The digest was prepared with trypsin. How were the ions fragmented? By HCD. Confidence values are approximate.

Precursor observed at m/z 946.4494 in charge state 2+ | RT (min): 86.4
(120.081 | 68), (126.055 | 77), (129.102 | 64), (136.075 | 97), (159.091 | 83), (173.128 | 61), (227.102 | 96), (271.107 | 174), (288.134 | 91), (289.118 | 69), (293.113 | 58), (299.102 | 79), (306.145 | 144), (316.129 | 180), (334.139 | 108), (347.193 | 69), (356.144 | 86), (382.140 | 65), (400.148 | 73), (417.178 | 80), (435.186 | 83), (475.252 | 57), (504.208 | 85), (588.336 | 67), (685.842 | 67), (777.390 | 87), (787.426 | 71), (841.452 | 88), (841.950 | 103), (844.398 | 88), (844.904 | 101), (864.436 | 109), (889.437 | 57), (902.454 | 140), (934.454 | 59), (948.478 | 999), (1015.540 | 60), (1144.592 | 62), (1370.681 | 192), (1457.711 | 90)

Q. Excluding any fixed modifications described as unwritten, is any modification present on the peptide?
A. Yes, the peptide is modified: acetylation on the N-terminus.

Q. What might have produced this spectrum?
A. (+42.01)-QYTSPEEIDAQLQAEK
Conf.: very strong, 99%

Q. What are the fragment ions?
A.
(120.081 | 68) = n/a, (126.055 | 77) = n/a, (129.102 | 64) = y1-H2O, (136.075 | 97) = imm Y, (159.091 | 83) = n/a, (173.128 | 61) = n/a, (227.102 | 96) = n/a, (271.107 | 174) = n/a, (288.134 | 91) = n/a, (289.118 | 69) = n/a, (293.113 | 58) = n/a, (299.102 | 79) = n/a, (306.145 | 144) = a2, (316.129 | 180) = b2-H2O, (334.139 | 108) = b2, (347.193 | 69) = y3, (356.144 | 86) = PEE internal, (382.140 | 65) = n/a, (400.148 | 73) = n/a, (417.178 | 80) = b3-H2O, (435.186 | 83) = b3, (475.252 | 57) = y4, (504.208 | 85) = b4-H2O, (588.336 | 67) = y5, (685.842 | 67) = y12^2, (777.390 | 87) = n/a, (787.426 | 71) = y7, (841.452 | 88) = n/a, (841.950 | 103) = n/a, (844.398 | 88) = n/a, (844.904 | 101) = n/a, (864.436 | 109) = n/a, (889.437 | 57) = n/a, (902.454 | 140) = y8, (934.454 | 59) = n/a, (948.478 | 999) = n/a, (1015.540 | 60) = y9, (1144.592 | 62) = y10, (1370.681 | 192) = y12, (1457.711 | 90) = y13